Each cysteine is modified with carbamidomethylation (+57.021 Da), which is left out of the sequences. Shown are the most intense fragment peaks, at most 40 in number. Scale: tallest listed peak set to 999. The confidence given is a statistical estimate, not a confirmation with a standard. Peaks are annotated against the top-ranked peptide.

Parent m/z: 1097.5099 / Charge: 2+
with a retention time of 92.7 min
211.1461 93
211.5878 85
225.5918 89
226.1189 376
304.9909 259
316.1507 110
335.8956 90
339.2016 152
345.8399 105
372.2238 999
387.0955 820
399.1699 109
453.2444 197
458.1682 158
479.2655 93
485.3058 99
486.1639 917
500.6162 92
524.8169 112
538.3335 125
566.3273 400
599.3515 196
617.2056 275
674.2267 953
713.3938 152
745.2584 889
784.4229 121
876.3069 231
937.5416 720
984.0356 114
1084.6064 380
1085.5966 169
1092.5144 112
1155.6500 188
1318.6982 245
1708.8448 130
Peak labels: 372.2238 y3 | 485.3058 y4 | 599.3515 y5 | 937.5416 y8 | 1084.6064 y9 | 1155.6500 y10 | 1318.6982 y11 | 1708.8448 y15 | 387.0955 b3 | 486.1639 b4 | 617.2056 b5 | 674.2267 b6 | 745.2584 b7 | 876.3069 b8 | 458.1682 a4 | 226.1189 internal PQ | 339.2016 internal PQI | 453.2444 internal PQIN | 566.3273 internal PQINI
Top candidate: CN[Ammonia-loss]EVMGAMYAFPQINIPQK (prob. 0.75); something else (prob. 0.25)
Neutral mass: 2193.005 Da

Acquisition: Digestion was done with trypsin. Instrument and fragmentation method: Q Exactive HF-X, HCD.